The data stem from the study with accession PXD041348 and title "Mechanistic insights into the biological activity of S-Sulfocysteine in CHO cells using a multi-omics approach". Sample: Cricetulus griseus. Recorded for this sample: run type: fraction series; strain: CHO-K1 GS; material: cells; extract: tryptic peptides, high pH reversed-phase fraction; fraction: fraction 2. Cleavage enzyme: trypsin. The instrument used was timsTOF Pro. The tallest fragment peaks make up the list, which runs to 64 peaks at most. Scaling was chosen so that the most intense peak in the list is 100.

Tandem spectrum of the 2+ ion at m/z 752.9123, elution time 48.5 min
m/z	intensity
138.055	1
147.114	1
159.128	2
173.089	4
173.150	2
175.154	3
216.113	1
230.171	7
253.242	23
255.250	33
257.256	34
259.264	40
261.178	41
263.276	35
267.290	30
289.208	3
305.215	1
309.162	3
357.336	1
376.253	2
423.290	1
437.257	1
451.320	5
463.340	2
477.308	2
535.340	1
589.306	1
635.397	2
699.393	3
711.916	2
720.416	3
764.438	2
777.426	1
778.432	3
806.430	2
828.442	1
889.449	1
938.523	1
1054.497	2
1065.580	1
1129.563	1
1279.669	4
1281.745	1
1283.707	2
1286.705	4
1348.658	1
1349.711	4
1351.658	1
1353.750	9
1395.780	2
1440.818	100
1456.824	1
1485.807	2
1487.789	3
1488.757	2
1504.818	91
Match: (tmtpro)-ATAEEM(ox)TK(tmtpro)
Probability correct: 90%
Formula: C51[13C]14H111N11[15N]4O22S | Monoisotopic mass: 1503.8100 Da | Mass error: +0.0 ppm | Share of listed intensity explained: 21% | Backbone bonds with an ion: 5 of 7 | Observed mass: 1503.810 Da
Explained peaks: 305.215 (whole tag), 376.253 (b1), 451.320 (y1), 477.308 (b2), 535.340 (y2-NH3), 699.393 (y3), 806.430 (b5), 828.442 (y4), 1054.497 (b7), 1129.563 (y7), 1504.818 (precursor)